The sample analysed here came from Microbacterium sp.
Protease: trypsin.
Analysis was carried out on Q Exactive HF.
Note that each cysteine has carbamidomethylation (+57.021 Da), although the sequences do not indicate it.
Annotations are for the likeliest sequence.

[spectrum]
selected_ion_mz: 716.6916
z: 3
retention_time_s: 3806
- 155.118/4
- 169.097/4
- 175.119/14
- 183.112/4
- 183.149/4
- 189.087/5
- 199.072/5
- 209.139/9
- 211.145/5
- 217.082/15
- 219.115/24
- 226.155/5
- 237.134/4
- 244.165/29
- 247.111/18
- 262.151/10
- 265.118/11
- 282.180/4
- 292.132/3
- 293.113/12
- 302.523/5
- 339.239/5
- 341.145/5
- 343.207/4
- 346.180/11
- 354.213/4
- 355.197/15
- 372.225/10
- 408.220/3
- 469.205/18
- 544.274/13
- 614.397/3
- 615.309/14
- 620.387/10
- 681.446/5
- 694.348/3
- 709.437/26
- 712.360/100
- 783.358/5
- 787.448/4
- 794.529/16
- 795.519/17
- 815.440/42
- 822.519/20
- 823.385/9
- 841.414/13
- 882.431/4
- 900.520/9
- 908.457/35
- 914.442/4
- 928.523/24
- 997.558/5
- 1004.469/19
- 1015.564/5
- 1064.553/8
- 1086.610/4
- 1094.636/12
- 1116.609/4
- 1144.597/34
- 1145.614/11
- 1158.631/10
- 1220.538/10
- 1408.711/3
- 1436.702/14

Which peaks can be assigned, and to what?
244.165 (y2 +PK), 372.225 (y3 +Q), 544.274 (y5 +GD), 615.309 (y6 +A), 712.360 (y7 +P), 841.414 (y8 +E), 1004.469 (y9 +Y), 1220.538 (y11 +SE), 343.207 (b3 +SVR), 815.440 (b7), 408.220 (b7 2+), 928.523 (b8 +I), 1015.564 (b9 +S), 1144.597 (b10 +E), 1436.702 (b12 +YE), 226.155 (y2-H2O), 354.213 (y3-H2O), 355.197 (y3-NH3), 694.348 (y7-H2O), 823.385 (y8-H2O), 169.097 (b2-H2O), 997.558 (b9-H2O), 787.448 (a7), 1116.609 (a10), 1408.711 (a12), 189.087 (SE-CO internal), 199.072 (SE-H2O internal), 217.082 (SE internal), 265.118 (EY-CO internal), 293.113 (EY internal), 341.145 (DQP internal), 469.205 (PAGDQ internal)

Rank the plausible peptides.
SVRPFEVISEYEPAGDQPK, probability 99%

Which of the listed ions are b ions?
b3, b7, b8, b9, b10 and b12.